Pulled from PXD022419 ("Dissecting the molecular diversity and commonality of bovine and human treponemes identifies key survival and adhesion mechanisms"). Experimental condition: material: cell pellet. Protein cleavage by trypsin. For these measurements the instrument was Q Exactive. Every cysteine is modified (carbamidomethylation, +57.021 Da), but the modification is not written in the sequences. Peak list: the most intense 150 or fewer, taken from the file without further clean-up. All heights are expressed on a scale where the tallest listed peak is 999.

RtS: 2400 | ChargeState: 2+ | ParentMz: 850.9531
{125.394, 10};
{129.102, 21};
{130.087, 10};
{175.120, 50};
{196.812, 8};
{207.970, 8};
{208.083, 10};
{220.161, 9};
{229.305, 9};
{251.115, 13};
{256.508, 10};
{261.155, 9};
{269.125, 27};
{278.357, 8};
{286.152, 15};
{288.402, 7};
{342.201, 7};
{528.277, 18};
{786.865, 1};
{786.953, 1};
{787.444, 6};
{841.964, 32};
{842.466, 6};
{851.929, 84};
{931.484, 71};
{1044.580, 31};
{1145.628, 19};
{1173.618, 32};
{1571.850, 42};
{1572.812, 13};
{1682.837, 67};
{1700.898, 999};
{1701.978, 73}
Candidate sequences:
1. ERLEEISGLTQAQAR: 0.90
Chemical formula: C70H121N23O26
Precursor error: +3.7 ppm
Intensity explained: 75%
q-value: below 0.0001
Protein match: Ribonuclease Y (rny, A0A0B7GVG2)
Protein positions: 133-147
Observed mass: 1699.892 Da
Residues whose order the peaks leave open: L3-E4, S7-G8, L9-A14
Ions assigned: y1+ (175.12), y7+ (787.44), y9+ (931.48), y10+ (1044.58), y11+ (1173.62), y14+ (1571.85), b2+ (286.15), b4+ (528.28), b2-NH3+ (269.13), p+ (1700.90)